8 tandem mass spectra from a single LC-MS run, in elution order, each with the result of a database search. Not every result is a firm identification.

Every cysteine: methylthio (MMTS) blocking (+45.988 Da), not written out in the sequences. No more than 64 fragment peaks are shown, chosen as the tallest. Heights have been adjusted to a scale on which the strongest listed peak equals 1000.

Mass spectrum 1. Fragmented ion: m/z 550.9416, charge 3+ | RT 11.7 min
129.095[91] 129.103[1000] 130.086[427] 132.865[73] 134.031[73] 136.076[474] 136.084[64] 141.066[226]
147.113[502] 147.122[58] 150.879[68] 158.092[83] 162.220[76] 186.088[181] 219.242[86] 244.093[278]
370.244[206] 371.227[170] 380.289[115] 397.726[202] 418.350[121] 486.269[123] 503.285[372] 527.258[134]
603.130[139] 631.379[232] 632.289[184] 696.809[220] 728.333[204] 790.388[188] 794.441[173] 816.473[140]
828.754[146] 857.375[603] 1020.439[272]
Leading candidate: ANQREEEYKN[Deamidated]QIK
Posterior probability: 98%
Other contenders: none close
Monoisotopic mass: 1649.8009 Da
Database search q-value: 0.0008
Ion assignments: {"147.113": "y1", "503.285": "y4", "631.379": "y5", "794.441": "y6", "397.726": "y6++", "790.388": "y12++", "186.088": "b2", "728.333": "b6", "857.375": "b7", "1020.439": "b8", "632.289": "b10++", "129.103": "y1-H2O", "130.086": "y1-NH3", "370.244": "y3-H2O", "371.227": "y3-NH3", "158.092": "a2", "244.093": "int N[Deamidated]Q", "136.076": "imm(Y)"}

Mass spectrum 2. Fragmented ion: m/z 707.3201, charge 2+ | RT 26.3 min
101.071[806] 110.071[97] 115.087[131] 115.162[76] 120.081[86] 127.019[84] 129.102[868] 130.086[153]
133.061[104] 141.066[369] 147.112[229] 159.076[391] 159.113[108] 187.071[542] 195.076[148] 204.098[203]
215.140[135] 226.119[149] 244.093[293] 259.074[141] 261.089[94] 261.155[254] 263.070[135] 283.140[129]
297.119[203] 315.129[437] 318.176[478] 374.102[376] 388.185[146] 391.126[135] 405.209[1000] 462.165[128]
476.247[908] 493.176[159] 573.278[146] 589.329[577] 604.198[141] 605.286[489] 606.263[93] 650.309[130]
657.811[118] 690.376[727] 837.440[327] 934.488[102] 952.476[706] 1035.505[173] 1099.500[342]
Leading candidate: ADQM[Oxidation]DFTLASGNK
Posterior probability: 99%
Other contenders: none close
Monoisotopic mass: 1412.6242 Da
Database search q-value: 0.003
Ion assignments: {"147.112": "y1", "261.155": "y2", "318.176": "y3", "405.209": "y4", "476.247": "y5", "589.329": "y6", "690.376": "y7", "837.440": "y8", "952.476": "y9", "1099.500": "y10", "187.071": "b2", "315.129": "b3", "462.165": "b4", "129.102": "y1-H2O", "130.086": "y1-NH3", "388.185": "y4-NH3", "1035.505": "y10-CH4SO", "605.286": "y11-H2O++", "297.119": "b3-H2O", "159.076": "a2", "215.140": "int TL", "244.093": "int DQ", "263.070": "int M[Oxidation]D", "391.126": "int DQM[Oxidation]", "101.071": "imm(Q)", "120.081": "imm(F)"}

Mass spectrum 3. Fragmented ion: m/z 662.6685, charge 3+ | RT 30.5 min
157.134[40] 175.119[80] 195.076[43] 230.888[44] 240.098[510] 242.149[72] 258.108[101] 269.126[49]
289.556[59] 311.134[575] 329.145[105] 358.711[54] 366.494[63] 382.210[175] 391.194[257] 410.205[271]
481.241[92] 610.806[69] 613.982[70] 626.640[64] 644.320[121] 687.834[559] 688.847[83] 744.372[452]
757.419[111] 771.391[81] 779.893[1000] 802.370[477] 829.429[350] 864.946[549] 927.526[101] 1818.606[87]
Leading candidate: unknown

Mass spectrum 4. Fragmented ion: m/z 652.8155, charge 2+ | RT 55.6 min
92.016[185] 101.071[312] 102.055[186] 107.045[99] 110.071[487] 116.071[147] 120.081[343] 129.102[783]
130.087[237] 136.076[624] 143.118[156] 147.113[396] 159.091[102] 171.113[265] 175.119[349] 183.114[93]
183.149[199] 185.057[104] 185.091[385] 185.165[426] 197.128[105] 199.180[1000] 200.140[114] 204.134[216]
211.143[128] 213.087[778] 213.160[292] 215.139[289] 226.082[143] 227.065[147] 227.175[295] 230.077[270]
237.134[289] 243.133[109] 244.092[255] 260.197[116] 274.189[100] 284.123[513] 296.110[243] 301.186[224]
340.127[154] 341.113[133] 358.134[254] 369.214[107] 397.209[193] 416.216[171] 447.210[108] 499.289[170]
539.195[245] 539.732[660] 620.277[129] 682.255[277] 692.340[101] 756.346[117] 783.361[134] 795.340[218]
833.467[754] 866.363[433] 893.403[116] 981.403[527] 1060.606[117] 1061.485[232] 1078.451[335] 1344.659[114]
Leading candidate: LLPDALE[Methyl]NECK
Posterior probability: 90%
Other contenders: none close
Monoisotopic mass: 1303.6152 Da
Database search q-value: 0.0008
Ion assignments: {"147.113": "y1", "296.110": "y2", "539.195": "y4", "682.255": "y5", "795.340": "y6", "981.403": "y8", "1078.451": "y9", "539.732": "y9++", "227.175": "b2", "129.102": "y1-H2O", "130.087": "y1-NH3", "199.180": "a2", "284.123": "int PDA", "397.209": "int LPDA", "102.055": "imm(E)"}

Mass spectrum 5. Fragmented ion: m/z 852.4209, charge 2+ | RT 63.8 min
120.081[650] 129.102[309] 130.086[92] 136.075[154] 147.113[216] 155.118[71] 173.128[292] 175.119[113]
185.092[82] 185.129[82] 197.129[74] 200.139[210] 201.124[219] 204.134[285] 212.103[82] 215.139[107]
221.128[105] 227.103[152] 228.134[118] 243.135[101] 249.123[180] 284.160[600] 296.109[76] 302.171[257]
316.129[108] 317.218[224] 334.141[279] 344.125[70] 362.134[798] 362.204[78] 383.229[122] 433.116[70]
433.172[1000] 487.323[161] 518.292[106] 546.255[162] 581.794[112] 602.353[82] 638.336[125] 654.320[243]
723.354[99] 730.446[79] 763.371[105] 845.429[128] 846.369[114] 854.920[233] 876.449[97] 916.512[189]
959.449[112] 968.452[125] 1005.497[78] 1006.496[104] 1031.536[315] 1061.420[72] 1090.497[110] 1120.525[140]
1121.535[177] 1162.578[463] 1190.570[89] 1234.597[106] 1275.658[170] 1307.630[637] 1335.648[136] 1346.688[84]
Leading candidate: no confident match

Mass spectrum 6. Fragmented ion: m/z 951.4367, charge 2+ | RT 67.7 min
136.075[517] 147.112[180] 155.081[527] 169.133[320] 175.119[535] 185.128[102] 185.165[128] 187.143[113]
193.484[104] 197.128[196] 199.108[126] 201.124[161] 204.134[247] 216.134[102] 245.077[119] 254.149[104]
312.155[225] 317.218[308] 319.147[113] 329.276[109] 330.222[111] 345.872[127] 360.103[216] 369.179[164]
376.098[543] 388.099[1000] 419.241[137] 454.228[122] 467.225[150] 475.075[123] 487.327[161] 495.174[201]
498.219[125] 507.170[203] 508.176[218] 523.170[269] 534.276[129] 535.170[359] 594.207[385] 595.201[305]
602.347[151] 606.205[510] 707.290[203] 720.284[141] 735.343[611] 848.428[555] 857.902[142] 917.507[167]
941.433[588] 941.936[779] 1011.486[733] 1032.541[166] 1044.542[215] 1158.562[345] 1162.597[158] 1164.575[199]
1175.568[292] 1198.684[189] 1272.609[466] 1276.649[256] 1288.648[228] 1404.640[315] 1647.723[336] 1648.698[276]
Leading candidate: GPVDEMNFYISNDMIR at M+1
Posterior probability: 99%
Other contenders: none close
Monoisotopic mass: 1899.8495 Da
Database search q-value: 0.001
Ion assignments: {"175.119": "y1", "419.241": "y3", "534.276": "y4", "735.343": "y6", "848.428": "y7", "1011.486": "y8", "1158.562": "y9", "1272.609": "y10", "1647.723": "y13", "155.081": "b2", "254.149": "b3", "369.179": "b4", "498.219": "b5", "941.936": "precursor-H2O++", "312.155": "int PVD", "136.075": "imm(Y)"}

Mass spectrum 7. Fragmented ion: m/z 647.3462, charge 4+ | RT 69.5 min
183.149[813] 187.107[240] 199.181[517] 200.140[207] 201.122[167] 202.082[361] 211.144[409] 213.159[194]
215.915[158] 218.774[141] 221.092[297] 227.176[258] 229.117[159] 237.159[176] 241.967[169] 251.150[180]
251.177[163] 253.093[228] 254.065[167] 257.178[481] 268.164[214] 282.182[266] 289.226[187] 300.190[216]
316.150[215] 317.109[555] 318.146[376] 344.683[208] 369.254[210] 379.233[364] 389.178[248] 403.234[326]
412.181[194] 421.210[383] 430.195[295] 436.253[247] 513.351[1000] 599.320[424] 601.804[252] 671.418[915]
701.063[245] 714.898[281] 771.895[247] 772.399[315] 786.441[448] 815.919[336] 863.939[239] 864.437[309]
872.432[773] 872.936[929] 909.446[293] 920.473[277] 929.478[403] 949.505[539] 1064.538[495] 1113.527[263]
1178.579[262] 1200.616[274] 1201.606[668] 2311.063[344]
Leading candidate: YGPLSVLLNSDLIHDYN[Deamidated]GTPIRK
Posterior probability: 90%
Other contenders: none close
Monoisotopic mass: 2585.3490 Da
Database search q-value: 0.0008
Ion assignments: {"513.351": "y4", "257.178": "y4++", "671.418": "y6", "786.441": "y7", "949.505": "y8", "1064.538": "y9", "1201.606": "y10", "771.895": "y13++", "872.432": "y15++", "221.092": "b2", "318.146": "b3", "200.140": "y3-NH3++", "863.939": "y15-NH3++", "920.473": "y16-NH3++", "599.320": "b6-H2O", "268.164": "int GPL", "282.182": "int LSV-H2O", "300.190": "int LSV", "316.150": "int SDL", "317.109": "int NSD", "430.195": "int LNSD", "772.399": "y13++ 13C", "864.437": "y15-NH3++ 13C", "872.936": "y15++ 13C"}

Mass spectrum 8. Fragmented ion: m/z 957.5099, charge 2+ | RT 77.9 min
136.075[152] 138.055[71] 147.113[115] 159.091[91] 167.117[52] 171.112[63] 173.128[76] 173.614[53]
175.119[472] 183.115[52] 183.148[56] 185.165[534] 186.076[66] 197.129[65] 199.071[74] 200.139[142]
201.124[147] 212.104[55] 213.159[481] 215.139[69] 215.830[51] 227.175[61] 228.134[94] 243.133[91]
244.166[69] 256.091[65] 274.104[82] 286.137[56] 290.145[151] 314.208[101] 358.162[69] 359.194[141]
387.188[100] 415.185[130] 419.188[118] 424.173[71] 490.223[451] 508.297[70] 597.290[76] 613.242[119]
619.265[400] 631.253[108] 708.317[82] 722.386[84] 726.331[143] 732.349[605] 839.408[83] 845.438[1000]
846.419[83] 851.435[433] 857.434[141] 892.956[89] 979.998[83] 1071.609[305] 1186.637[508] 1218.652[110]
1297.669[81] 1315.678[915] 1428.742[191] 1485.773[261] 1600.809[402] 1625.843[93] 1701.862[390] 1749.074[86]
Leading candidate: LVTN[Deamidated]GIEDLIILEAEDR
Posterior probability: 90%
Other contenders: none close
Monoisotopic mass: 1912.9993 Da
Ion assignments: {"175.119": "y1", "290.145": "y2", "419.188": "y3", "490.223": "y4", "619.265": "y5", "732.349": "y6", "845.438": "y7", "1071.609": "y9", "1186.637": "y10", "1315.678": "y11", "1428.742": "y12", "1485.773": "y13", "1600.809": "y14", "1701.862": "y15", "851.435": "y15++", "213.159": "b2", "314.208": "b3", "1297.669": "y11-H2O", "185.165": "a2", "171.112": "int GI", "173.128": "int VT-CO", "201.124": "int VT", "215.139": "int IE-CO", "227.175": "int LI", "243.133": "int IE", "256.091": "int TN[Deamidated]G-H2O", "274.104": "int TN[Deamidated]G", "286.137": "int N[Deamidated]GI", "358.162": "int IED", "387.188": "int TN[Deamidated]GI", "415.185": "int N[Deamidated]GIE"}

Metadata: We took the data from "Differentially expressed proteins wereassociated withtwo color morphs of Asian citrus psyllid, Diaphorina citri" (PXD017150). Sample source (organism): Diaphorina citri. Protein cleavage by trypsin. Instrument: Q Exactive.